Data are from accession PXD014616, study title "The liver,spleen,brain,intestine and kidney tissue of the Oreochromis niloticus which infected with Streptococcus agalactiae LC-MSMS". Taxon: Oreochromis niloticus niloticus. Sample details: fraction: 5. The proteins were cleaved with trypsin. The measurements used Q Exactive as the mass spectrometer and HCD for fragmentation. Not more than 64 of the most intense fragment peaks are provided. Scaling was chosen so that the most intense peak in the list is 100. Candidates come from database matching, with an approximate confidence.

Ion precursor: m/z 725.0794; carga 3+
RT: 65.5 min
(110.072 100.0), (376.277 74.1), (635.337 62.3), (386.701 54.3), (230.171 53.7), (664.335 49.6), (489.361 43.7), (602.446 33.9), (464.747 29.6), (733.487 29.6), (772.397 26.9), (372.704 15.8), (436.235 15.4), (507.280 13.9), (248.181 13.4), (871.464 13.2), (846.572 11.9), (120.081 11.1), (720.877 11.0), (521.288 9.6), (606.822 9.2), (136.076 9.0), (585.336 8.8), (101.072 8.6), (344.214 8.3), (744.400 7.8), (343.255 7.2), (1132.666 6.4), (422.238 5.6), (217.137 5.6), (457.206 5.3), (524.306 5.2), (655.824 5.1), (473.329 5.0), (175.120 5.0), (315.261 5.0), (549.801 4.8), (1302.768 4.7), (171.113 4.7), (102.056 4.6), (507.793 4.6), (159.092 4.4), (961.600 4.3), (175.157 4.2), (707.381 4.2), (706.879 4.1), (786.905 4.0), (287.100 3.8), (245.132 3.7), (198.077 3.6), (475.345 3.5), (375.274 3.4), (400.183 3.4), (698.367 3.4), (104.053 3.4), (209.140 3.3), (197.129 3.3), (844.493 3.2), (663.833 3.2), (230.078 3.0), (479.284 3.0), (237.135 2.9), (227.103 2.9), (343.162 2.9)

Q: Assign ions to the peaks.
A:
376.277,y1
489.361,y2
602.446,y3
733.487,y4
846.572,y5
961.600,y6
1132.666,y8
1302.768,y10
344.214,b1
507.280,b2
635.337,b3
772.397,b4
386.701,b4^2
871.464,b5
436.235,b5^2
464.747,b6^2
521.288,b7^2
549.801,b8^2
606.822,b9^2
664.335,b10^2
720.877,b11^2
655.824,b10-NH3^2
479.284,a2
744.400,a4
171.113,internal GL
209.140,internal HV-CO
217.137,internal IM-CO
230.078,internal ND
237.135,internal HV
245.132,internal IM
287.100,internal GND
343.162,internal NDI
400.183,internal LGND
101.072,Q immonium
104.053,M immonium
110.072,H immonium
136.076,Y immonium
230.171,whole tag

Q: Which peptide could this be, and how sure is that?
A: (+229.16)-NYQHVGLGNDIMLIK(+229.16)
Confidence: 0.99

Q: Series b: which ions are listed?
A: b1, b2, b3, b4, b5, b6, b7, b8, b9, b10 and b11.

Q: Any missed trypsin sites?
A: Zero.

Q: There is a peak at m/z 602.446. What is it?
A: m/z 602.446 represents y3, namely the last 3 residues (LIK), charge 1+.